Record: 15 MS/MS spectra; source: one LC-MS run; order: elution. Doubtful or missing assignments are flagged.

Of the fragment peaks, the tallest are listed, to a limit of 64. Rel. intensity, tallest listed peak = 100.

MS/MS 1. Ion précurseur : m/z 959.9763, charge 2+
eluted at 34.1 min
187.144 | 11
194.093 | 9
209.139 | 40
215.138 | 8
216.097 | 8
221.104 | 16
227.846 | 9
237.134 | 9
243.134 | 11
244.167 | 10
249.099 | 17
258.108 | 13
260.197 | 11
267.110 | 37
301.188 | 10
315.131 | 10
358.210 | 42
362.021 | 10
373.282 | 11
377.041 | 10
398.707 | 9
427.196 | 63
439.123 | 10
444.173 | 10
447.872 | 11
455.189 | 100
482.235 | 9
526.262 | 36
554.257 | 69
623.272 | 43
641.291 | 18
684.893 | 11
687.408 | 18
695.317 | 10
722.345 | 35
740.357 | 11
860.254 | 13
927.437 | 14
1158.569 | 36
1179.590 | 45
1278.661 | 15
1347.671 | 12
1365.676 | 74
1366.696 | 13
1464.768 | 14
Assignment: TSEHVSVSEFEGQEILK
Confidence: fairly confident, 90%
Next best: none
Matched peaks: internal HV-CO = 209.14; internal EI-CO = 215.14; internal HV = 237.13; internal EI = 243.13; internal EH-H2O = 249.10; internal QE = 258.11; y2 = 260.20; internal EH = 267.11; internal EGQ = 315.13; y3 = 373.28; a4 = 427.20; internal EGQE = 444.17; b4 = 455.19; a5 = 526.26; b5 = 554.26; b6 = 641.29; y6 = 687.41; b7-H2O = 722.35; b7 = 740.36; y10 = 1179.59; y11 = 1278.66; y12-H2O = 1347.67; y13 = 1464.77

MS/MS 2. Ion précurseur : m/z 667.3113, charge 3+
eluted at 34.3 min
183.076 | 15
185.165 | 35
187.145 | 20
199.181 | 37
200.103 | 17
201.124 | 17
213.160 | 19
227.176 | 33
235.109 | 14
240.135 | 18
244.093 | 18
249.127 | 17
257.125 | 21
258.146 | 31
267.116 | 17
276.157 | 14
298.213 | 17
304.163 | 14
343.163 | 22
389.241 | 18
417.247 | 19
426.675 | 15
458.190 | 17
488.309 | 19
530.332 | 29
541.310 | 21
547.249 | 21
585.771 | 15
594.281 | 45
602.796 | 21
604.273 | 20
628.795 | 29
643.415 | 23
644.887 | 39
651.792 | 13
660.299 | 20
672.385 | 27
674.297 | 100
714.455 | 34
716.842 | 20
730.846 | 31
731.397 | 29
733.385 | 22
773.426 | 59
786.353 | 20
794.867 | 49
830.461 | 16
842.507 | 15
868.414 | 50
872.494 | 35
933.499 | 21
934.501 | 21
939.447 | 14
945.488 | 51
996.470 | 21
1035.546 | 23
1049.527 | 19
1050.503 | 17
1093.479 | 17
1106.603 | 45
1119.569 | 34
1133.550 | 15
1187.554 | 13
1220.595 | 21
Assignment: GPLNNPADRDHC[Carbamidomethyl]IQYMV
Confidence: leaning, 75%
Next best: none
Matched peaks: y2 = 249.13; b11-NH3++ = 585.77; b11++ = 594.28; b12++ = 674.30; b13++ = 730.85; b14-NH3++ = 786.35; b14++ = 794.87; b10 = 1050.50; b11 = 1187.55

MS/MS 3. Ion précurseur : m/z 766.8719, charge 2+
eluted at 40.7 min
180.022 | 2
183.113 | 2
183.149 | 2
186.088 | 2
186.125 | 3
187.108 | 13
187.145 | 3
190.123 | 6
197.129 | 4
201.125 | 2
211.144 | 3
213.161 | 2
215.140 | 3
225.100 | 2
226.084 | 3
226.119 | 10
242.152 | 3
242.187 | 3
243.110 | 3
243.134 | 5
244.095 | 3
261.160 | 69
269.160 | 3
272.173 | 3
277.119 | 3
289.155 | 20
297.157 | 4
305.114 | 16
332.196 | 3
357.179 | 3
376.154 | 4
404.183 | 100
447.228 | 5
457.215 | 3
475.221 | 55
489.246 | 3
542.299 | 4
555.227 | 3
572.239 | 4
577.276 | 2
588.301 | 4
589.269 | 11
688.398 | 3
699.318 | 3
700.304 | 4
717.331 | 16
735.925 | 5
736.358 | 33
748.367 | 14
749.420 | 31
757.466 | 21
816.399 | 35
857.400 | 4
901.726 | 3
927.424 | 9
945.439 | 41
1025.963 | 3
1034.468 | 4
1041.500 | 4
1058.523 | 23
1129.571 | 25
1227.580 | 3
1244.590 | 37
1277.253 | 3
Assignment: [Delta:H(2)C(2)]-VYDALEVQNGNER
Confidence: fairly confident, 85%
Next best: none
Matched peaks: internal LE-CO = 215.14; internal NE-H2O = 226.08; internal QN = 243.11; internal LE = 243.13; internal NE = 244.10; a2 = 261.16; b2 = 289.16; internal EVQ = 357.18; b3 = 404.18; a4 = 447.23; b4-H2O = 457.22; b4 = 475.22; y5-NH3 = 572.24; b5 = 588.30; y5 = 589.27; y6-H2O = 699.32; y6-NH3 = 700.30; y6 = 717.33; y8-H2O = 927.42; y8 = 945.44; b9-NH3 = 1041.50; b9 = 1058.52; y10 = 1129.57; y11 = 1244.59

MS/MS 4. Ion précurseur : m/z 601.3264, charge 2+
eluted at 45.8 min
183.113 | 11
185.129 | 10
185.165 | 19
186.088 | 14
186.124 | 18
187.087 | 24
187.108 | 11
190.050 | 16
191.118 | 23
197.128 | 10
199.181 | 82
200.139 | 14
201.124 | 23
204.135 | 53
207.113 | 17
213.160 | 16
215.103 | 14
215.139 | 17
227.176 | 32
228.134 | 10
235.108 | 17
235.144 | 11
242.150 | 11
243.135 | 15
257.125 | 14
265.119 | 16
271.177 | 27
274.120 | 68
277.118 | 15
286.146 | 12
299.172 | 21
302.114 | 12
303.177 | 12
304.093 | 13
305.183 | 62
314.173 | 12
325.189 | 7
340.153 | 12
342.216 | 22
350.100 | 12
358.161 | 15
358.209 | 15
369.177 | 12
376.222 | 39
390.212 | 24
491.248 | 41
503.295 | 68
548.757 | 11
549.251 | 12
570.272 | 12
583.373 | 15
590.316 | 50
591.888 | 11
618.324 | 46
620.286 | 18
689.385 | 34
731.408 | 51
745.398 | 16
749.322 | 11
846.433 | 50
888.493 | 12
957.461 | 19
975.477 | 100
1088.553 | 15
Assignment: LLEDIDLSGAR
Confidence: confident, 99%
Next best: none
Matched peaks: a2 = 199.18; b2 = 227.18; y3 = 303.18; internal LED-H2O = 340.15; internal LED = 358.16; y4 = 390.21; y5 = 503.30; y6 = 618.32; y7 = 731.41; y8 = 846.43; y9-H2O = 957.46; y9 = 975.48; y10 = 1088.55

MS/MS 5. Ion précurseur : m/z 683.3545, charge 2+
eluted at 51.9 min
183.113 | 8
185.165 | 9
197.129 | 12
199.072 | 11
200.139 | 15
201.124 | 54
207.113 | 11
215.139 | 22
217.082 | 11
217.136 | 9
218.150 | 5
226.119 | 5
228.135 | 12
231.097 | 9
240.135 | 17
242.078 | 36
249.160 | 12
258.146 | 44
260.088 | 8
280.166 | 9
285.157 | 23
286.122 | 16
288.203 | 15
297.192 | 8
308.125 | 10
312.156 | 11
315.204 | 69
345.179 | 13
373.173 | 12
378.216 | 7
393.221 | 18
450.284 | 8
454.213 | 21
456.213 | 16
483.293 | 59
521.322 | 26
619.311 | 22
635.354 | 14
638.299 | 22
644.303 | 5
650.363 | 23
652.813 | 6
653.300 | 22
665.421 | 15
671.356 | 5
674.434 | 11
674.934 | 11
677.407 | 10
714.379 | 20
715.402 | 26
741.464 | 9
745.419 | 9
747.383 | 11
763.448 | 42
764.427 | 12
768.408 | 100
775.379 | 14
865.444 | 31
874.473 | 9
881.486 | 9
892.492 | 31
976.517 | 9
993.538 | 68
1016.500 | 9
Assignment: [Carbamyl]-TDITELEAFRK
Confidence: fairly confident, 90%
Next best: none
Matched peaks: b2-H2O = 242.08; b2 = 260.09; a3 = 345.18; b3 = 373.17; y3 = 450.28; b4-H2O = 456.21; y4 = 521.32; y5 = 650.36; y6 = 763.45; y7-H2O = 874.47; y7 = 892.49; y8-NH3 = 976.52; y8 = 993.54

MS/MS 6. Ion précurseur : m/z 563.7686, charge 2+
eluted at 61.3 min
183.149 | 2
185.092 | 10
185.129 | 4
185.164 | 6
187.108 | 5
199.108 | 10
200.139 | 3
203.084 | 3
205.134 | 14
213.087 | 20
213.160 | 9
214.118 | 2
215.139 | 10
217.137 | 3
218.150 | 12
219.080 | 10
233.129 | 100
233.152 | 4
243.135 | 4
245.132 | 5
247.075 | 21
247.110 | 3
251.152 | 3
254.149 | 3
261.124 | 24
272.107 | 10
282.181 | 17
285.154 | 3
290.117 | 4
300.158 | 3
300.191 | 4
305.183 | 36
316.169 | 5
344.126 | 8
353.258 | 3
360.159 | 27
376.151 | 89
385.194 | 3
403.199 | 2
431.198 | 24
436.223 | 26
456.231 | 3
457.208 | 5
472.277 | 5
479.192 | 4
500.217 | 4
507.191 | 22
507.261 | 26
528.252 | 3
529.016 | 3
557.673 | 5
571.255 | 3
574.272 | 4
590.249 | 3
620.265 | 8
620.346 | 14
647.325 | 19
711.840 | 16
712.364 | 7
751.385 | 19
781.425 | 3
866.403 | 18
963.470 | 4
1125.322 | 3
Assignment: [Delta:H(2)C(2)]-YADMLAMSAK
Confidence: fairly confident, 85%
Next best: none
Matched peaks: internal LA = 185.13; y2-H2O = 200.14; internal AM = 203.08; y2 = 218.15; internal MS = 219.08; a2 = 233.13; y5-H2O++ = 245.13; internal DM = 247.08; b2 = 261.12; internal AMS-H2O = 272.11; internal AMS = 290.12; y3 = 305.18; internal MLA = 316.17; internal DML = 360.16; b3 = 376.15; internal LAMS = 403.20; internal ADML = 431.20; y4 = 436.22; b4 = 507.19; y5 = 507.26; y6 = 620.35; y7 = 751.39

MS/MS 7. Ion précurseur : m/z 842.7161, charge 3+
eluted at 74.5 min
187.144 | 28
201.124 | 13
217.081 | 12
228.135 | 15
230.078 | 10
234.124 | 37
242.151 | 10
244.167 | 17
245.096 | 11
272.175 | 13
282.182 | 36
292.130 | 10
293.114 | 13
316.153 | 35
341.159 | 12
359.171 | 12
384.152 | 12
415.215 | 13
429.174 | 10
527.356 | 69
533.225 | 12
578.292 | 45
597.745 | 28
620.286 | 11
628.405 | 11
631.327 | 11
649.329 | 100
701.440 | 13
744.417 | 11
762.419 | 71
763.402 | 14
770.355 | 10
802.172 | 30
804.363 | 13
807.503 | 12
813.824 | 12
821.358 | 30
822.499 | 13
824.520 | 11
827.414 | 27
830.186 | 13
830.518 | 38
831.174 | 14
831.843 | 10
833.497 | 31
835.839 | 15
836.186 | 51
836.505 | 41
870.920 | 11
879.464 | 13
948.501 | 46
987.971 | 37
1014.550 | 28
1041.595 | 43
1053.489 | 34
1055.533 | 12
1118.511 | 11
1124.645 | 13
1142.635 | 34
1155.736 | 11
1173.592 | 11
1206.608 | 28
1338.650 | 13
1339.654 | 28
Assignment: GAYEMAYSQQENALWLATSQSR with a sodium ion in place of a proton (+21.982 Da); the site is not settled
Confidence: tentative, 40%
Next best: none
Matched peaks: b3 = 292.13; y5 = 578.29; y6-H2O = 631.33; y6 = 649.33; y7 = 762.42; y14++ = 827.41; y15++ = 870.92; y8 = 948.50; y17++ = 987.97; y18++ = 1053.49

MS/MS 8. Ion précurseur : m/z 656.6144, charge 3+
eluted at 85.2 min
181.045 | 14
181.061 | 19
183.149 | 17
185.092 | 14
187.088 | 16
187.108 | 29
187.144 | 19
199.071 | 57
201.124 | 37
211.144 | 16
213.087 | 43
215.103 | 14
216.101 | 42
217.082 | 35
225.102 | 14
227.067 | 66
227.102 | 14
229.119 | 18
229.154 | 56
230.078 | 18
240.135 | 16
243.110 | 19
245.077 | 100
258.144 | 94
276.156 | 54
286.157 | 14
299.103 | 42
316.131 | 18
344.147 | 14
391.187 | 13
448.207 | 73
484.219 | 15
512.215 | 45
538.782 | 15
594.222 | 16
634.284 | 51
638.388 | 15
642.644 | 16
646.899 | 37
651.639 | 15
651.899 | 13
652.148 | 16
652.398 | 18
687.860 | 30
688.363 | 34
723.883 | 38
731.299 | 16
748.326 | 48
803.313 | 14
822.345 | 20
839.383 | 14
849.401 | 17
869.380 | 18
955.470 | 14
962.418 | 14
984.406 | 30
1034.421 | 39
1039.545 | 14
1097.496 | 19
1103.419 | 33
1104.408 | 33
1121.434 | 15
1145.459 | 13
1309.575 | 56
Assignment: EDVWEPDLDVNWGDEK and a sodium ion in place of a proton (+21.982 Da), position not fixed by the fragments
Confidence: fairly confident, 90%
Next best: none
Matched peaks: internal PD-CO = 185.09; y3-H2O++ = 187.09; internal DV-CO = 187.11; internal DL-CO = 201.12; internal PD = 213.09; internal DV = 215.10; a2 = 217.08; b2-H2O = 227.07; internal EP = 227.10; internal DL = 229.12; b2 = 245.08; y2-H2O = 258.14; y2 = 276.16; internal VW = 286.16; internal WE = 316.13; b3 = 344.15; y3 = 391.19; y4 = 448.21; b4-H2O = 512.22; y5 = 634.28; y6-NH3 = 731.30; y6 = 748.33; y8 = 984.41; y9 = 1097.50; b9-H2O = 1103.42; b9 = 1121.43; y11 = 1309.58

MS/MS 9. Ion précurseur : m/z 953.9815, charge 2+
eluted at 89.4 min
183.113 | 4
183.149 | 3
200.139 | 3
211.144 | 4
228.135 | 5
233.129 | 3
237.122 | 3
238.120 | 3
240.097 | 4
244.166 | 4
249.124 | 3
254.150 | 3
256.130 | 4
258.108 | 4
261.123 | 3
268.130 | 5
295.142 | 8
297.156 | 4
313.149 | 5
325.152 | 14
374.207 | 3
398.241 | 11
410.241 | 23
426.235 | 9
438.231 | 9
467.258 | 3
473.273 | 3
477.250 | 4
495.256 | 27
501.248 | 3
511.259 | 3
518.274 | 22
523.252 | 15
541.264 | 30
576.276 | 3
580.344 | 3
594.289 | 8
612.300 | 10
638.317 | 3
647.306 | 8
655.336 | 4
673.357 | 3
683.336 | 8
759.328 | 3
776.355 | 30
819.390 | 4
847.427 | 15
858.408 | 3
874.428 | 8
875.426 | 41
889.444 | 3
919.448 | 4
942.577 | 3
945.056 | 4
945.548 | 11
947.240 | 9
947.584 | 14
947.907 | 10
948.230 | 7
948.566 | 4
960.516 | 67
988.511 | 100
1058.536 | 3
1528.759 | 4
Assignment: RFVDEEVLPGTGLDAAAF
Confidence: fairly confident, 90%
Next best: none
Matched peaks: y2 = 237.12; internal PGT-H2O = 238.12; internal PGT = 256.13; internal DAA = 258.11; internal PGTG = 313.15; internal PGTGL = 426.24; b4-NH3 = 501.25; b4 = 518.27; internal PGTGLD = 541.26; b5 = 647.31; b6-NH3 = 759.33; b6 = 776.36; a7 = 847.43; b7-NH3 = 858.41; b7 = 875.43; y10 = 919.45; a8 = 960.52; b8 = 988.51; b14 = 1528.76

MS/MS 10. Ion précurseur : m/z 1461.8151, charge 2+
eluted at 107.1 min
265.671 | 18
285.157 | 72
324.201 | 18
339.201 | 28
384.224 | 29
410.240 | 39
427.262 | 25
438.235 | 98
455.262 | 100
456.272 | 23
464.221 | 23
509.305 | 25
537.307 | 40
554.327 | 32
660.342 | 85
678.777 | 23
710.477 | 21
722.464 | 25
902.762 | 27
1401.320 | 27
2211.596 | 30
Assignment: GNLVAVISN[Deamidated]GTAVLGLGNIGALAGKPVMEGK picked at isotope +1
Confidence: tentative, 45%
Next best: GNLVAVISNGTAVLGLGN[Deamidated]IGALAGKPVMEGK picked at isotope +1 - doubtful, 10%
Matched peaks, assuming the first: b3 = 285.16; b4 = 384.22; b5-NH3 = 438.24; b5 = 455.26; y4 = 464.22; b6-NH3 = 537.31; b6 = 554.33; y6 = 660.34

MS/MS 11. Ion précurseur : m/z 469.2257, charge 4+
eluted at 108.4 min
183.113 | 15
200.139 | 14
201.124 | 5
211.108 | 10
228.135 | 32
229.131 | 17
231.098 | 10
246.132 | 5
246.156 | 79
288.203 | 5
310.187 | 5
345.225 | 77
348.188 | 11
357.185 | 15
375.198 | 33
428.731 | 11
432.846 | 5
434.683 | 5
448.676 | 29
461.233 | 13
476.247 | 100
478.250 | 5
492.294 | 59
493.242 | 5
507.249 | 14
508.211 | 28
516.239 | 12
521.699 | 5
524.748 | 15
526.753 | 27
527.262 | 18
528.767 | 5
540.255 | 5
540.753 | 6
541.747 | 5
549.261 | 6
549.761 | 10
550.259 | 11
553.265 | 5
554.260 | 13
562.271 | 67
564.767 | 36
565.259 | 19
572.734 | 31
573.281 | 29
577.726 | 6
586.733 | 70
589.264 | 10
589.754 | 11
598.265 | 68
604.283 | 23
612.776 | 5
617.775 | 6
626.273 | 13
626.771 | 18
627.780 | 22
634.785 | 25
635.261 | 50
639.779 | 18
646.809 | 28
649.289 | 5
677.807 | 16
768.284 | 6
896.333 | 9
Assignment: unidentified

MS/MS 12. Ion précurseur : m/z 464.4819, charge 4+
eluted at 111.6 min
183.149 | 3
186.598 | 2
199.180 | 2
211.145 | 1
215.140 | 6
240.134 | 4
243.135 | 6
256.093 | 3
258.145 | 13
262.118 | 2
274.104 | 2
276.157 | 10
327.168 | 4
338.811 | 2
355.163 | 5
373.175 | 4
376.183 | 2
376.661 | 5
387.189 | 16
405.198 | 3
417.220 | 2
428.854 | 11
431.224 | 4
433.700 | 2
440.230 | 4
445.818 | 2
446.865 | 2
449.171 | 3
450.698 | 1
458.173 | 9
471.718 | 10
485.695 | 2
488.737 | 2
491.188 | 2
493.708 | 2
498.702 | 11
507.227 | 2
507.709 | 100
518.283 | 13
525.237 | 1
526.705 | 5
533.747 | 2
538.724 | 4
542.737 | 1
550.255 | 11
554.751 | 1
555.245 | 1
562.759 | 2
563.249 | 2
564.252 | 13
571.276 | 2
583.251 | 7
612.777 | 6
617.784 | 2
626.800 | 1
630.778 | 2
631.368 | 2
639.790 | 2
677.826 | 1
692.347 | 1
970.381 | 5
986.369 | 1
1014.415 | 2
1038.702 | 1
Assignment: VGDTVIEFDLPLLEEK + a calcium ion in place of two protons (+37.947 Da) (site open)
Confidence: fairly confident, 90%
Next best: none
Matched peaks: internal GDT-H2O = 256.09; y2-H2O = 258.15; internal GDT = 274.10; y2 = 276.16; b4-H2O = 355.16; b4 = 373.18; y3-H2O = 387.19; y3 = 405.20; y8-H2O++ = 488.74; y4 = 518.28; y9-NH3++ = 562.76; y9++ = 571.28; y10-H2O++ = 626.80; y5 = 631.37; y11++ = 692.35; b9 = 1014.42

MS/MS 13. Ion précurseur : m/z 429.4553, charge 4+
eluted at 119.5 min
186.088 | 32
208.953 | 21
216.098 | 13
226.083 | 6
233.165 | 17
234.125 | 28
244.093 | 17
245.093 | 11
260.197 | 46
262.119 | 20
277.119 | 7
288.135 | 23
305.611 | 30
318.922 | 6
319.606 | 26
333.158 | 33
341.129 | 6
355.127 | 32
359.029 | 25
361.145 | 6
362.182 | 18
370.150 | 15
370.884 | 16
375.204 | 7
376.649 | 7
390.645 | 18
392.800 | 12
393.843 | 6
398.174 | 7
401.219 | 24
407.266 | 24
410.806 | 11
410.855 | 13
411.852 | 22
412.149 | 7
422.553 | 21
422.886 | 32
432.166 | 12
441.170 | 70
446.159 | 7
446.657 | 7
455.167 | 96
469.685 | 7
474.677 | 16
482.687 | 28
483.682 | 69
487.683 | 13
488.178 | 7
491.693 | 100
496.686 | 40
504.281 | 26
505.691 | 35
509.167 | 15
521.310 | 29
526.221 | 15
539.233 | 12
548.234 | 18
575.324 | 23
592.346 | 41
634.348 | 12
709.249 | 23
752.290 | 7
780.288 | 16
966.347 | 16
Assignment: NELNEAAETLANFLK with a calcium ion in place of two protons (+37.947 Da); the site is not settled
Confidence: fairly confident, 90%
Next best: none
Matched peaks: a2 = 216.10; b2-H2O = 226.08; b2 = 244.09; y2 = 260.20; y3 = 407.27; y4-NH3 = 504.28; y4 = 521.31; y5-NH3 = 575.32; y5 = 592.35; b6 = 709.25; a7 = 752.29; b7 = 780.29

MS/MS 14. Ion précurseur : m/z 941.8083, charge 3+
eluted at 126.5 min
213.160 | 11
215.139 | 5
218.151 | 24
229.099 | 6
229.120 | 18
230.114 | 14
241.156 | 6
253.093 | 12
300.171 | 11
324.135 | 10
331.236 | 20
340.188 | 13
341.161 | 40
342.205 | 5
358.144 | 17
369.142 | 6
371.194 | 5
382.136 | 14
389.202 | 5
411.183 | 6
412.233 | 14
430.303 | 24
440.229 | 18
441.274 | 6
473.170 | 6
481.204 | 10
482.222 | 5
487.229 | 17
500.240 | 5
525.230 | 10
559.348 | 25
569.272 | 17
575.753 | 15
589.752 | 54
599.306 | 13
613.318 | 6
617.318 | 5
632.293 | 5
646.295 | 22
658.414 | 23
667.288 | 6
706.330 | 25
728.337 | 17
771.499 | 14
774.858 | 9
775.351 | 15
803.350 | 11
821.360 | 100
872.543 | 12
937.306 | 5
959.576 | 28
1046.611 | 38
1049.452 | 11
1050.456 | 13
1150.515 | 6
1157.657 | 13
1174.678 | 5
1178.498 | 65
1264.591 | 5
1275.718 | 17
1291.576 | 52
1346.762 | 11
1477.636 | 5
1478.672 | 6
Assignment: PGWVEHDPMEIWATQSSTLVEVLAK
Confidence: confident, 99%
Next best: none
Matched peaks: internal LV = 213.16; internal TL = 215.14; y2 = 218.15; internal PM = 229.10; internal VE = 229.12; internal TQ = 230.11; internal HD = 253.09; internal IW = 300.17; y3 = 331.24; b3 = 341.16; internal LVE = 342.21; internal PME = 358.14; internal EHD = 382.14; internal SSTL = 389.20; b7++ = 411.18; a4 = 412.23; y4 = 430.30; b4 = 440.23; internal LVEV = 441.27; internal DPME = 473.17; internal VEHD = 481.20; internal WATQ = 487.23; b9++ = 525.23; y5 = 559.35; b5 = 569.27; b10++ = 589.75; b11++ = 646.30; y6 = 658.41; b6 = 706.33; y7 = 771.50; b13++ = 774.86; b7-H2O = 803.35; b7 = 821.36; y8 = 872.54; y9 = 959.58; y10 = 1046.61; b9 = 1049.45; b9 iso1 = 1050.46; y11-NH3 = 1157.66; y11 = 1174.68; b10 = 1178.50; y12 = 1275.72; b11 = 1291.58; y13 = 1346.76

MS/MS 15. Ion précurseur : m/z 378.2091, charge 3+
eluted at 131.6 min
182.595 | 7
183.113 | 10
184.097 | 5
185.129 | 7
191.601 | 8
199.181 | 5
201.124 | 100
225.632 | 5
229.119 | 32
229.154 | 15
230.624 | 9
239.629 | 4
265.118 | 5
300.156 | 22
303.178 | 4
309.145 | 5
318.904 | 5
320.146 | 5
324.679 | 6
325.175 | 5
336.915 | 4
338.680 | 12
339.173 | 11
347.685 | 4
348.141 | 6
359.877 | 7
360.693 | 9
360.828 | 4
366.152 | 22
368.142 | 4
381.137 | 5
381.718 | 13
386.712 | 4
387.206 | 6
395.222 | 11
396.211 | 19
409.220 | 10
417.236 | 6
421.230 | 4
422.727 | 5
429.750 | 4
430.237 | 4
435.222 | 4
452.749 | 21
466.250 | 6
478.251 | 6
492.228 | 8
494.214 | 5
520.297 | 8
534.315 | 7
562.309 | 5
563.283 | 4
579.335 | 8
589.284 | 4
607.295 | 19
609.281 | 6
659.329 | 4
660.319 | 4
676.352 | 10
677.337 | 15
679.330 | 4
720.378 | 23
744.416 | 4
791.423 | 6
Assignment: unassigned

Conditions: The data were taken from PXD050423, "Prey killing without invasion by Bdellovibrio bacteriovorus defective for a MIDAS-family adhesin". Proteomics of empty E. coli prey bdelloplasts left after predation by a Bdellovibrio bacteriovorus mutant lacking the MIDAS adhesin gene bd0875. The aim was to show that predator proteins secreted during failed invasion remain in the dead prey. A single enriched sample was analysed. Recorded for this sample: organism: Escherichia coli prey with Bdellovibrio bacteriovorus predator; strain: B. bacteriovorus HD100 Δbd0875 on E. coli S17-1; material: empty bdelloplasts enriched by Percoll gradient; genotype: predator deletion of bd0875 (MIDAS adhesin). Digested with trypsin. MS2 spectra: HCD, acquired on Q Exactive.